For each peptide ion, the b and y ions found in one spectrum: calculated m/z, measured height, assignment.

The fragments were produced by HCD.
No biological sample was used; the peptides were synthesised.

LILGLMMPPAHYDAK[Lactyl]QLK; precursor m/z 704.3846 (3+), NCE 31
147.113=6.6 [y1]
227.175=48.5 [b2]
260.197=7.5 [y2]
340.259=3.8 [b3]
388.255=5.9 [y3]
397.281=9.6 [b4]
510.365=1.2 [b5]
537.783=1.7 [y8(2+)]
588.372=2.4 [y4]
621.828=12.5 [y10(2+)]
659.409=7.4 [y5]
669.359=0.5 [b12(2+)]
670.354=100.0 [y11(2+)]
726.873=0.2 [b13(2+)]
735.874=9.3 [y12(2+)]
772.446=0.2 [b7]
774.436=3.2 [y6]
801.394=6.6 [y13(2+)]
857.936=2.6 [y14(2+)]
886.447=9.7 [y15(2+)]
926.478=0.7 [b16(2+)]
937.499=4.9 [y7]
942.989=10.2 [y16(2+)]
1074.558=4.0 [y8]
1145.595=5.3 [y9]
1242.648=11.6 [y10]
1339.700=29.8 [y11]
1470.741=1.5 [y12]

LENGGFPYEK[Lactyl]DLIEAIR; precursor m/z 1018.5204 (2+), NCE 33
175.119=20.6 [y1]
243.134=14.2 [b2]
288.203=4.7 [y2]
357.177=3.1 [b3]
359.240=8.7 [y3]
488.283=10.1 [y4]
601.367=8.1 [y5]
709.880=10.2 [y11(2+)]
714.451=17.0 [y6]
783.414=4.5 [y12(2+)]
829.478=13.5 [y7]
931.465=2.5 [b16(2+)]
1029.594=18.4 [y8]
1158.636=14.7 [y9]
1321.700=15.6 [y10]
1418.753=100.0 [y11]
1565.821=2.5 [y12]
1679.864=3.9 [y14]

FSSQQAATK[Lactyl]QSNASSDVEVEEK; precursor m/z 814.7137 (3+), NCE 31
147.113=23.2 [y1]
235.108=34.3 [b2]
276.155=29.0 [y2]
317.158=2.1 [y5(2+)]
322.140=7.5 [b3]
405.198=34.7 [y3]
424.206=1.4 [y7(2+)]
450.198=14.8 [b4]
504.266=40.8 [y4]
511.238=5.8 [y9(2+)]
578.257=20.2 [b5]
618.796=1.1 [b11(2+)]
633.309=45.6 [y5]
647.294=2.1 [y12(2+)]
649.294=19.5 [b6]
711.323=8.6 [y13(2+)]
711.336=8.6 [b13(2+)]
720.331=23.6 [b7]
732.377=34.0 [y6]
798.368=25.0 [b15(2+)]
811.381=1.0 [y14(2+)]
821.379=8.5 [b8]
847.404=21.2 [y7]
861.905=0.2 [y15(2+)]
897.424=2.4 [y16(2+)]
905.416=0.2 [b17(2+)]
934.436=40.4 [y8]
1021.468=100.0 [y9]
1092.505=48.3 [y10]
1149.553=3.2 [b10]
1206.548=26.2 [y11]
1236.585=2.2 [b11]
1293.580=45.3 [y12]
1350.628=1.0 [b12]
1421.639=8.0 [y13]
1595.730=0.5 [b15]
1621.755=0.6 [y14]
1722.803=0.4 [y15]

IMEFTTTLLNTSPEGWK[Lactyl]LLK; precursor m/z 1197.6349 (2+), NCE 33
147.113=19.4 [y1]
245.132=52.6 [b2]
260.197=24.0 [y2]
373.281=20.7 [y3]
374.174=55.5 [b3]
573.397=59.2 [y4]
816.498=36.6 [y6]
1042.593=100.0 [y8]
1129.625=65.1 [y9]
1230.673=48.3 [y10]
1344.716=74.1 [y11]
1457.800=65.6 [y12]
1570.884=28.2 [y13]

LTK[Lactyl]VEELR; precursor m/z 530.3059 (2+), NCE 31
175.119=53.1 [y1]
215.139=35.3 [b2]
288.203=42.9 [y2]
386.708=1.4 [b6(2+)]
415.255=12.9 [b3]
417.246=29.6 [y3]
423.240=27.7 [y6(2+)]
473.764=31.3 [y7(2+)]
514.324=7.3 [b4]
546.288=76.7 [y4]
643.366=2.1 [b5]
645.357=100.0 [y5]
772.409=2.4 [b6]
845.473=86.0 [y6]
885.493=0.6 [b7]
946.520=28.0 [y7]

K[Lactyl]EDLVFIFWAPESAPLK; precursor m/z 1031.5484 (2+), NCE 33
147.113=9.6 [y1]
260.197=4.1 [y2]
330.166=31.2 [b2]
357.250=55.4 [y3]
428.287=14.4 [y4]
445.193=100.0 [b3]
515.319=18.6 [y5]
558.277=23.7 [b4]
644.361=2.3 [y6]
657.345=7.9 [b5]
741.414=84.4 [y7]
804.414=6.6 [b6]
812.451=34.3 [y8]
998.531=22.0 [y9]
1145.599=31.8 [y10]
1258.683=16.3 [y11]
1405.751=27.0 [y12]
1504.820=4.9 [y13]
1732.931=1.5 [y15]